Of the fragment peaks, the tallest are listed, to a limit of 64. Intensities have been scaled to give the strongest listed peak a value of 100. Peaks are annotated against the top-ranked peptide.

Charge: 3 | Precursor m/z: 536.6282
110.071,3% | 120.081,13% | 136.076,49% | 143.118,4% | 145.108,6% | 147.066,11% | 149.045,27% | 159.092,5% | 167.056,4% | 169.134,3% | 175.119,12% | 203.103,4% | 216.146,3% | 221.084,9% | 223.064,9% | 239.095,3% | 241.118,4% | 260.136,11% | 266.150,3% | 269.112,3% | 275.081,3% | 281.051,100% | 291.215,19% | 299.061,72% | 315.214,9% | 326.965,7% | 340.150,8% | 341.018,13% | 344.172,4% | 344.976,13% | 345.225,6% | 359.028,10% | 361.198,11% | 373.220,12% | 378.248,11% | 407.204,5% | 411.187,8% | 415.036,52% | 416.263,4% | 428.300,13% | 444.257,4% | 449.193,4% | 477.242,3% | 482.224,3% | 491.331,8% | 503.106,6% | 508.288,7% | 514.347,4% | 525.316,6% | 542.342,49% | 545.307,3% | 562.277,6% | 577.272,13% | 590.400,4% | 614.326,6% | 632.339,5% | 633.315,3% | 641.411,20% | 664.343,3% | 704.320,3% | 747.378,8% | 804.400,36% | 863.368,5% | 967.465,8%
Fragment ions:
mz,ion
175.12,y1
361.20,y2
577.27,y4
747.38,y6
804.40,y7
967.47,y8
216.15,b1
315.21,b2
428.30,b3
542.34,b4
641.41,b5
344.17,y2-NH3
525.32,b4-NH3
514.35,a4
136.08,imm Y
159.09,imm W
145.11,whole tag
Top candidate: [iTRAQ4plex]-AVLNVYGGLSEWR (prob. 0.99)
Formula: C71[13C]3H114N19[15N]O20 | Theoretical neutral mass: 1606.8589 Da | Precursor mass error: +2.4 ppm | Share of listed intensity explained: 33% | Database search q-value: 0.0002 | Order not shown by the fragments: G8-L9, S10-E11

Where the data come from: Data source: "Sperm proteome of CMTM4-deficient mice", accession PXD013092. Species: Mus musculus. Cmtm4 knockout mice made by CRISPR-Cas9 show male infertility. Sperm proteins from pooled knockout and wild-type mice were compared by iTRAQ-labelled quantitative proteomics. Sample details: material: sperm; itraq mix: Cmtm4 knockout and wild type. Enzyme used for proteolysis: trypsin. Which instrument? Q Exactive.